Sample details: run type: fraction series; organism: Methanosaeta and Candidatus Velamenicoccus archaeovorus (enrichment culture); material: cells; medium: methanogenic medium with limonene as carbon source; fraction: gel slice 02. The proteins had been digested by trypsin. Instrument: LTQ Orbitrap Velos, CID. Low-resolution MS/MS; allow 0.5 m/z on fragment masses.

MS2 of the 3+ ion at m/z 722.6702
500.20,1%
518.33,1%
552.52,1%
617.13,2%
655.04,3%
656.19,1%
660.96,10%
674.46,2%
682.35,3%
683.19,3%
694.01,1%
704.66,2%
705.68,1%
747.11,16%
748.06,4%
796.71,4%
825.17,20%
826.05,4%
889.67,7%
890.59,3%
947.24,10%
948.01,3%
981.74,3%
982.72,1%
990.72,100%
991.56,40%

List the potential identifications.
SVSDEGVEMENEDSLTLRR
Certainty: 99%
Also possible: none found

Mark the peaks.
y(10)++ 617.13
y(17)+++ 660.96
y(11)++ 682.35
y(12)++ 747.11
y(13)++ 796.71
y(14)++ 825.17
y(15)++ 889.67
y(16)++ 947.24
y(17)++ 990.72